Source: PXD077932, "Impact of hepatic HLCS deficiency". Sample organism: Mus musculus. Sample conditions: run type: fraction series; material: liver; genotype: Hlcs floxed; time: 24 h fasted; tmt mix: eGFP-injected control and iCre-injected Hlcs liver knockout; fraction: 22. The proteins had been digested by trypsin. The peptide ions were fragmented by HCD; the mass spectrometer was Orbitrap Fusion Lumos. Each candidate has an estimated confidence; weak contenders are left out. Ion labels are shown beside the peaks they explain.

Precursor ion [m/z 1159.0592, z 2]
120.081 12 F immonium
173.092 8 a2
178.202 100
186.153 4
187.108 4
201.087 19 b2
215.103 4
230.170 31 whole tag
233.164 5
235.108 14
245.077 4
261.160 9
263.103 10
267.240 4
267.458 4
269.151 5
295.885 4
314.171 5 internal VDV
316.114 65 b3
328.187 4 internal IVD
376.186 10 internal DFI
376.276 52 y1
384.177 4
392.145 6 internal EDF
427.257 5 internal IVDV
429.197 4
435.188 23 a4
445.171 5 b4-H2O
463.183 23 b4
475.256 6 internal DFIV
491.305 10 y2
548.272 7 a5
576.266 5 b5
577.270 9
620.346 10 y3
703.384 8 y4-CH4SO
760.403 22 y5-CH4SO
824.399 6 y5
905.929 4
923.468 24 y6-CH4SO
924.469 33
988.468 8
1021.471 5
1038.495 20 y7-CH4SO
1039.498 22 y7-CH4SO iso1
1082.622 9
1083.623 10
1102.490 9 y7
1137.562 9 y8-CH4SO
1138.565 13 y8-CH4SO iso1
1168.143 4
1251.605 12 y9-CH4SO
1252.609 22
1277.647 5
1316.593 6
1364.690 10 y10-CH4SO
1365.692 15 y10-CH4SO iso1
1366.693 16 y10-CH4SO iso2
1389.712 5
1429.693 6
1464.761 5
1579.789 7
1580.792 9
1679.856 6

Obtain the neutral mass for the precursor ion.
That works out to 2316.104 Da: (m/z − 1.00728) × 2.

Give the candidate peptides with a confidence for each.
{"AEDFIVDVINVDYGM[+15.9949]EDK[+229.1629]": "secure"}

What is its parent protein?
Deoxynucleoside triphosphate triphosphohydrolase SAMHD1 (Samhd1, Q60710), residues 537 to 554.